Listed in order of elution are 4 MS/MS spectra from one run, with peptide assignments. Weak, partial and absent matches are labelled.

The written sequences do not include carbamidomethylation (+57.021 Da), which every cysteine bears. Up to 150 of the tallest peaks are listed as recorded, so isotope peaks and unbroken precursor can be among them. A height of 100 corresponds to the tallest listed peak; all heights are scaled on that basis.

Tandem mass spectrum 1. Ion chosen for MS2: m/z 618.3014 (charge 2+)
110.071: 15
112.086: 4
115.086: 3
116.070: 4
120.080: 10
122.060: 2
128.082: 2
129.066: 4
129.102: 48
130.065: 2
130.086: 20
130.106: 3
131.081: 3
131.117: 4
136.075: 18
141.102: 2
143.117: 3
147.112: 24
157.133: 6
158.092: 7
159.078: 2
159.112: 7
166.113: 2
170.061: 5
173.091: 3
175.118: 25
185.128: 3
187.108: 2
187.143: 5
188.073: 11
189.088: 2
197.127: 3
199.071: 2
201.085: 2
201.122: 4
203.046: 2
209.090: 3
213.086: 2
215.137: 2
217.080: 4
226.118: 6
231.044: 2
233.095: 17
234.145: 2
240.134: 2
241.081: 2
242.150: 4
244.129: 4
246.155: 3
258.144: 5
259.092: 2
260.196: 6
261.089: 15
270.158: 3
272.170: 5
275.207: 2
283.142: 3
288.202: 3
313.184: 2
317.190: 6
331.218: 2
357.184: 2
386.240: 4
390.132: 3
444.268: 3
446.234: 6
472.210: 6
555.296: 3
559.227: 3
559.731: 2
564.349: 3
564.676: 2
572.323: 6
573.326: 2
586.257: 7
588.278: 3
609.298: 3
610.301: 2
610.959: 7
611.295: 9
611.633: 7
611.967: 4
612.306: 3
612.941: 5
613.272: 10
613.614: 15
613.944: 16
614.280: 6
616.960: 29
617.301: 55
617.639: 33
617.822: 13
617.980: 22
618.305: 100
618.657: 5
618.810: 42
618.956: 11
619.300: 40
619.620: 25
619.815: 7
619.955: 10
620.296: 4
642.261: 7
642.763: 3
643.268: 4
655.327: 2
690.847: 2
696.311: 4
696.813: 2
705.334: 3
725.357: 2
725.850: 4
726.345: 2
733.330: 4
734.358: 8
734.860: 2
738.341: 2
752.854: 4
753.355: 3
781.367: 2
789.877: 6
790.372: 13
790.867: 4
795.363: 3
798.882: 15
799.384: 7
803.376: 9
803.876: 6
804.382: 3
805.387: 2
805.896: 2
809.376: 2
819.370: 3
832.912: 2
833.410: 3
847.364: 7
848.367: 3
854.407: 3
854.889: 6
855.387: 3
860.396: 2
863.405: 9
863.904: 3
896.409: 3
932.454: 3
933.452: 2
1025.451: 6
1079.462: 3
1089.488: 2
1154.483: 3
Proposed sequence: RAEDNFNLEK
Confidence in the match: 0.75
Identified fragments: 618.305 = prec²⁺; 129.102 = y1-H2O; 618.810 = prec²⁺ isotope; 147.112 = y1; 130.086 = y1-NH3; 120.080 = immonium F; 847.364 = b7; 586.257 = b5; 472.210 = b4; 258.144 = y2-H2O; 733.330 = b6; 112.086 = immonium R-NH3; 130.106 = y1-H2O isotope; 609.298 = prec-H2O²⁺; 848.367 = b7 isotope; 819.370 = a7; 1089.488 = b9; 357.184 = b3

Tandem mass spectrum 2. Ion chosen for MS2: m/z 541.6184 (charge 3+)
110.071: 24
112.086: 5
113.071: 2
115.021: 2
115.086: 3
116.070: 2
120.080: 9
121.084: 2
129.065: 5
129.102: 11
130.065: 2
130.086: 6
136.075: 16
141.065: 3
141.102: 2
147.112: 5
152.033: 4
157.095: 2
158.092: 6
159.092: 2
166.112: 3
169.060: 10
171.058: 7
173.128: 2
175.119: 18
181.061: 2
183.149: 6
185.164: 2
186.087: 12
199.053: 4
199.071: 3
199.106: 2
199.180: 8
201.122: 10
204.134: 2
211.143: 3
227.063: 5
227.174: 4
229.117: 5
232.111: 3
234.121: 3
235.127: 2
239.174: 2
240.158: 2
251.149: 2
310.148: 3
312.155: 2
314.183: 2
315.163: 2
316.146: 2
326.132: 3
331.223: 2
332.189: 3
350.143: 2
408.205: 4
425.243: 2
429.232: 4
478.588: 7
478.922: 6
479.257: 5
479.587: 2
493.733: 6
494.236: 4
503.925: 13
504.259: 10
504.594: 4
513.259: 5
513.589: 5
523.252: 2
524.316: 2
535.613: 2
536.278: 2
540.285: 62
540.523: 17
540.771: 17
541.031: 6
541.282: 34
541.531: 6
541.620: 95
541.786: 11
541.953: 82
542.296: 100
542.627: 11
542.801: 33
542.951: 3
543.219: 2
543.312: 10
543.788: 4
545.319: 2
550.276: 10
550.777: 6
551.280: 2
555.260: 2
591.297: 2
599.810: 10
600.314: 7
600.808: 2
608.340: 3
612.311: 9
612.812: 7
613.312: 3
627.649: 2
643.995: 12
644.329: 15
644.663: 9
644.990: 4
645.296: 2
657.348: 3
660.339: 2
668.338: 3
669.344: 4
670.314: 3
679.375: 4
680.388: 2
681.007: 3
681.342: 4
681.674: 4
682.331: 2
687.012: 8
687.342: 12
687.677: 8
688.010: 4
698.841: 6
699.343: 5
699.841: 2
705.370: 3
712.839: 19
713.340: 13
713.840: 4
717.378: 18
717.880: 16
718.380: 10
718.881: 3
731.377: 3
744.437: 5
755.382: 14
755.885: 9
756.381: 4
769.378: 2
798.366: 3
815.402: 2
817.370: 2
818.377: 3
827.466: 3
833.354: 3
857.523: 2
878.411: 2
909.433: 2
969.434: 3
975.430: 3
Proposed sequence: IITD[-18.0106]VIGNPEEERR
Confidence in the match: 0.50
Not ruled out: IIT[-18.0106]DVIGNPEEERR (0.40)
The site of the modification is ambiguous.
Identified fragments (best match): 541.620 = prec³⁺; 541.953 = prec³⁺ isotope; 175.119 = y1; 755.382 = y13²⁺; 503.925 = y13³⁺; 504.259 = y13³⁺ isotope; 550.276 = y9²⁺; 599.810 = y10²⁺; 755.885 = y13²⁺ isotope; 199.180 = a2; 600.314 = y10²⁺ isotope; 493.733 = y8²⁺; 158.092 = y1-NH3; 550.777 = y9²⁺ isotope; 698.841 = y12²⁺; 112.086 = immonium R-NH3; 699.343 = y12²⁺ isotope; 756.381 = y13²⁺ 2nd isotope; 494.236 = y8²⁺ isotope; 504.594 = y13³⁺ 2nd isotope; 408.205 = y6²⁺; 227.174 = b2; 798.366 = y6-NH3; 166.112 = y2²⁺; 969.434 = y8-NH3; 815.402 = y6; 524.316 = b5; 312.155 = int ITD[-18.0106]; 699.841 = y12²⁺ 2nd isotope; 331.223 = y2; 425.243 = b4; 551.280 = y9²⁺ 2nd isotope; 591.297 = y10-NH3²⁺; 535.613 = prec-H2O³⁺

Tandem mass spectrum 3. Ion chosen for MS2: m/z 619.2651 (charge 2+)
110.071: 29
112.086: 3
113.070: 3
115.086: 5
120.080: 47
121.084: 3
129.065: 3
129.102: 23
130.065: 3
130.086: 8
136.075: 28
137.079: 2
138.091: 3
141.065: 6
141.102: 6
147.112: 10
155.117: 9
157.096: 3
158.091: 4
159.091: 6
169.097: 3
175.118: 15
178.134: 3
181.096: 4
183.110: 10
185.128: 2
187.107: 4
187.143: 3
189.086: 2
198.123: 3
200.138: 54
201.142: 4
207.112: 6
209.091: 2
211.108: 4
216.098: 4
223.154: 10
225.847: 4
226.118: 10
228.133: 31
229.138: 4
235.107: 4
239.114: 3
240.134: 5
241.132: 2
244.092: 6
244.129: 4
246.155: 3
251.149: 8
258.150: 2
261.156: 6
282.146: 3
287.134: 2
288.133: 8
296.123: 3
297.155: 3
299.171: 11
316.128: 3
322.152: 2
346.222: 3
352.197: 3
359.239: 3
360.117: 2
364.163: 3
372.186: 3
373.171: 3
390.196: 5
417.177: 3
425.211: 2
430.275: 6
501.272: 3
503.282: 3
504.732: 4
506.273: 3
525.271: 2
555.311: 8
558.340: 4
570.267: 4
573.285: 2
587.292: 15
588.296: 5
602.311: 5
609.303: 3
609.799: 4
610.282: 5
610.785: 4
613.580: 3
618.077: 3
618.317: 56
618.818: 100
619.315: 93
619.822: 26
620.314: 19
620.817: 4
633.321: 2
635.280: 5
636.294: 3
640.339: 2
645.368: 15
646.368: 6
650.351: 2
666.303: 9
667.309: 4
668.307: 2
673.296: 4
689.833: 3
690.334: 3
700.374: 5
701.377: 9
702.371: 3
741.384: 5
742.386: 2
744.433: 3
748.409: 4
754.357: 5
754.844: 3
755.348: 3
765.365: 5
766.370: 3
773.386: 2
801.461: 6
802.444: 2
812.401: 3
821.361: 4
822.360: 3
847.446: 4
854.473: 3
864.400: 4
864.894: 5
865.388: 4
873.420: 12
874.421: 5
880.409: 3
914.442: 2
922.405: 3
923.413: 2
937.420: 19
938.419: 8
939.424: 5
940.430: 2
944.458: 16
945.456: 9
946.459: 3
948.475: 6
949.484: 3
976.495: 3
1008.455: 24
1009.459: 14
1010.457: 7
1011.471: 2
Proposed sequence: D[-18.0106]AFTWNMNEK
Confidence in the match: 0.65
Identified fragments: 120.080 = immonium F; 129.102 = y1-H2O; 147.112 = y1; 288.133 = a3; 130.086 = y1-NH3; 141.065 = a2; 159.091 = immonium W; 635.280 = y5; 390.196 = y3; 821.361 = y6; 121.084 = immonium F isotope; 922.405 = y7; 373.171 = y3-NH3; 417.177 = b4; 316.128 = b3; 822.360 = y6 isotope; 372.186 = y3-H2O; 923.413 = y7 isotope

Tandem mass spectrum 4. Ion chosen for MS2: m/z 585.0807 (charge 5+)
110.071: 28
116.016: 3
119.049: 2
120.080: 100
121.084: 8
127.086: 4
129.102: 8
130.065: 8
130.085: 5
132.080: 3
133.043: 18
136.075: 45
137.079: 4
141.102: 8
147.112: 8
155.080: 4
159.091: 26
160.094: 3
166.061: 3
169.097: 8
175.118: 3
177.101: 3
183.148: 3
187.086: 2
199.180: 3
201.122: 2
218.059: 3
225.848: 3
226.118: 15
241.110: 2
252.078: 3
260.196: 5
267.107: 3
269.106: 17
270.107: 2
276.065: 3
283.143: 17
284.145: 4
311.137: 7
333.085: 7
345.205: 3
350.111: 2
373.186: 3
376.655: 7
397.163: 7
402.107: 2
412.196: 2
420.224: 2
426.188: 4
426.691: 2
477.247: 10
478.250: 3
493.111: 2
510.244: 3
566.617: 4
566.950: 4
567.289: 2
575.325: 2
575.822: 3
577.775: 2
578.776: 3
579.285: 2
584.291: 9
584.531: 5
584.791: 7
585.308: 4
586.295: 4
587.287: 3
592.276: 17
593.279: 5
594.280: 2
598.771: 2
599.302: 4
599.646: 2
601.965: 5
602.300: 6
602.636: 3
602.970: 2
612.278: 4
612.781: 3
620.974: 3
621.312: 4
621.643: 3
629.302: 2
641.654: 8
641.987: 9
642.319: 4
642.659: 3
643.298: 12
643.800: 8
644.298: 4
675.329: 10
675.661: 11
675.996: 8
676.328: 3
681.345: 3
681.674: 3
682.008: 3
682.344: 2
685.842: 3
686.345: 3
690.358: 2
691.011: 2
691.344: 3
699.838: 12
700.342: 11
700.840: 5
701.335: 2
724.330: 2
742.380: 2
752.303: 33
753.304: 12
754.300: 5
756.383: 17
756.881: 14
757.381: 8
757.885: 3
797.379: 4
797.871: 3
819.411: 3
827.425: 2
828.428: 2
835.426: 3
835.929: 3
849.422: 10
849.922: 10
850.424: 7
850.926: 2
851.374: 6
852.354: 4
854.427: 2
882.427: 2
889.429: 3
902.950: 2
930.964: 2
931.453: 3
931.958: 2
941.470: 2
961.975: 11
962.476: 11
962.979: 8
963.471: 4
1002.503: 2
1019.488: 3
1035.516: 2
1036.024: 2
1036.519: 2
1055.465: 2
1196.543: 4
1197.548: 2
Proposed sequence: MHQICVLHHEIIWPAGFVCDGCLK at M+1
Confidence in the match: 0.99
Calculated monoisotopic mass: 2919.3805 Da | Backbone bonds with an ion: 19 of 23
Identified fragments: 120.080 = immonium F; 752.303 = y6; 110.071 = immonium H; 159.091 = immonium W; 133.043 = immonium C(cam); 269.106 = b2; 592.276 = y5; 756.383 = b12²⁺; 226.118 = int PAG; 756.881 = b12²⁺ isotope; 643.298 = b10²⁺; 699.838 = b11²⁺; 753.304 = y6 isotope; 961.975 = b16²⁺; 962.476 = b16²⁺ isotope; 700.342 = b11²⁺ isotope; 849.922 = b13²⁺ isotope; 849.422 = b13²⁺; 477.247 = y4; 641.987 = b16³⁺ isotope; 169.097 = int PA; 962.979 = b16²⁺ 2nd isotope; 121.084 = immonium F isotope; 757.381 = b12²⁺ 2nd isotope; 147.112 = y1; 141.102 = int PA-CO; 129.102 = y1-H2O; 641.654 = b16³⁺; 643.800 = b10²⁺ isotope; 397.163 = b3; 376.655 = y6²⁺; 850.424 = b13²⁺ 2nd isotope; 333.085 = int CDG; 851.374 = y7; 593.279 = y5 isotope; 130.085 = y1-NH3; 700.840 = b11²⁺ 2nd isotope; 260.196 = y2; 644.298 = b10²⁺ 2nd isotope; 642.319 = b16³⁺ 2nd isotope; 566.950 = b13³⁺ isotope; 566.617 = b13³⁺; 612.278 = y11²⁺; 426.188 = y7²⁺; 642.659 = b16³⁺ 3rd isotope; 612.781 = y11²⁺ isotope; 757.885 = b12²⁺ 3rd isotope; 267.107 = int HE; 373.186 = int ICV; 276.065 = int CD; 578.776 = b9²⁺; 160.094 = immonium W isotope; 510.244 = b4; 218.059 = int GC; 478.250 = y4 isotope; 889.429 = b14-NH3²⁺; 1019.488 = b8; 241.110 = a2; 270.107 = b2 isotope; 1035.516 = b17²⁺; 426.691 = y7²⁺ isotope; 850.926 = b13²⁺ 3rd isotope; 882.427 = b7; 594.280 = y5 2nd isotope; 493.111 = int CDGC; 420.224 = y3; 412.196 = int WPAG; 1036.024 = b17²⁺ isotope; 567.289 = b13³⁺ 2nd isotope; 1036.519 = b17²⁺ 2nd isotope; 1055.465 = y9

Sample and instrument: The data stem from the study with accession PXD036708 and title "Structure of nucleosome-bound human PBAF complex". Sample organism: Homo sapiens. Experimental condition: strain: Expi293F; material: purified recombinant PBAF complex bound to acetylated nucleosome; treatment: DSS cross-linking with ADP-BeF3. Peptides were generated by digestion with trypsin. These are HCD spectra acquired on Q Exactive.